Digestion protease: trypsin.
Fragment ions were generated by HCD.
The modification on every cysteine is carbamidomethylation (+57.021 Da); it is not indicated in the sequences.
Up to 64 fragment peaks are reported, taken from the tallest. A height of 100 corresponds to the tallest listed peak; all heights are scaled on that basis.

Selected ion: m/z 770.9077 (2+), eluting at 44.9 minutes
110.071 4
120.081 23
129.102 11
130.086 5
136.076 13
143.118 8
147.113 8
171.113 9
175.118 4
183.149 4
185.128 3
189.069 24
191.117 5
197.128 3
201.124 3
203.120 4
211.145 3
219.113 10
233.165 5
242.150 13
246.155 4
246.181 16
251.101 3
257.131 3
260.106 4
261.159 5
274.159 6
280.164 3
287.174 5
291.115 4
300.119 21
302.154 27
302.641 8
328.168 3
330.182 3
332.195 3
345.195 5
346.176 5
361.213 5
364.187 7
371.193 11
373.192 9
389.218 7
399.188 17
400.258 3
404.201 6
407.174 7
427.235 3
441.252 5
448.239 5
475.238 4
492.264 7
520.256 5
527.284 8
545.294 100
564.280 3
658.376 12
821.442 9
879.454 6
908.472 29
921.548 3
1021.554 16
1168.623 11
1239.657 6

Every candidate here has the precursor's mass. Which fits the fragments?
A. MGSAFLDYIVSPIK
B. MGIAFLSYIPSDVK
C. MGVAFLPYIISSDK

Answer B: MGIAFLSYIPSDVK. b and y ions matched: 2 for A, 15 for B and 3 for C.

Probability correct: 0.99
Labelled peaks: [(120.081, "immonium F"), (129.102, "y1-H2O"), (130.086, "y1-NH3"), (136.076, "immonium Y"), (143.118, "GI-CO internal"), (147.113, "y1"), (171.113, "GI internal"), (183.149, "IP-CO internal"), (185.128, "IA internal"), (189.069, "b2"), (191.117, "AF-CO internal"), (201.124, "LS internal"), (211.145, "IP internal"), (219.113, "AF internal"), (233.165, "FL-CO internal"), (242.150, "GIA internal"), (246.181, "y2"), (251.101, "SY internal"), (261.159, "FL internal"), (274.159, "a3"), (300.119, "PSD internal"), (302.154, "b3"), (332.195, "IAF internal"), (345.195, "a4"), (346.176, "LSY-H2O internal"), (361.213, "y3"), (364.187, "LSY internal"), (373.192, "b4"), (389.218, "GIAF internal"), (399.188, "PSDV internal"), (448.239, "y4"), (492.264, "a5"), (520.256, "b5"), (527.284, "y5-H2O"), (545.294, "y5"), (658.376, "y6"), (821.442, "y7"), (908.472, "y8"), (1021.554, "y9"), (1168.623, "y10"), (1239.657, "y11")]